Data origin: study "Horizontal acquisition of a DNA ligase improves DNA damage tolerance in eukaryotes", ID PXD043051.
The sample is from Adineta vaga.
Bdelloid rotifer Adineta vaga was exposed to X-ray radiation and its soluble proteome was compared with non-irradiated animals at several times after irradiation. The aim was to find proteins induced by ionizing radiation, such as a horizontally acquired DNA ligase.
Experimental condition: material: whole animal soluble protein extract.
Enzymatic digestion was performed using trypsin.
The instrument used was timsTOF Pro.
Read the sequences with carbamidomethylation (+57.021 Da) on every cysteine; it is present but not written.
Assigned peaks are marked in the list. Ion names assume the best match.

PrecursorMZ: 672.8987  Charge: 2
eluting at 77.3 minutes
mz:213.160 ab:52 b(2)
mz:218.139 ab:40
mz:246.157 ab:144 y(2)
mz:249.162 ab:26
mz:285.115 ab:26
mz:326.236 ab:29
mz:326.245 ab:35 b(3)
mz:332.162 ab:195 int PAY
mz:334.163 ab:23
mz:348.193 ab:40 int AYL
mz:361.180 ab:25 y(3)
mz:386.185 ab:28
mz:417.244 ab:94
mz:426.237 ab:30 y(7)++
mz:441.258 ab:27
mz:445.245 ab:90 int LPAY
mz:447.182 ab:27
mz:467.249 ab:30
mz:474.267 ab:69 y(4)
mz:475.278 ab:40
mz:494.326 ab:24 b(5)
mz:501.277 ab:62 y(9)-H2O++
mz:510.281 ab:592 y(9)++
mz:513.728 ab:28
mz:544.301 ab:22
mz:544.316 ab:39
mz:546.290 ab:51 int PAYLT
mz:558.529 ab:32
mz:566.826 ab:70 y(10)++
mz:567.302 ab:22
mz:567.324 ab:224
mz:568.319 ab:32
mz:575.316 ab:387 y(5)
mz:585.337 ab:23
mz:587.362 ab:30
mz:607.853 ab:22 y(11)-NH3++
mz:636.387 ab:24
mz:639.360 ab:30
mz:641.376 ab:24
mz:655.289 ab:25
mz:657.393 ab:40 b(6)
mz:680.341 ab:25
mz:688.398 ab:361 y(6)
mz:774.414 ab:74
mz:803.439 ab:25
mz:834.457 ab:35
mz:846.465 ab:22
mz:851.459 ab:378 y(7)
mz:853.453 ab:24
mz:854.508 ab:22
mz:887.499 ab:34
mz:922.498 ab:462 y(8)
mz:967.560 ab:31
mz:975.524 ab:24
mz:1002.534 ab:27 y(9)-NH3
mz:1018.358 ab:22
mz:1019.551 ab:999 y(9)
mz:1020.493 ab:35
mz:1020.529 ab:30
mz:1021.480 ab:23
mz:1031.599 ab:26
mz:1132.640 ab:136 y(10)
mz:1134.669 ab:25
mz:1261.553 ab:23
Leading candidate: LVLPAYLTIDAR
Match confidence: near certain, 99%
Other candidates: n/a
PTMs: none
Explained intensity: 75%
Bonds covered: 9 of 11
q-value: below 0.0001
Order taken from the database: L1-V2, A11-R12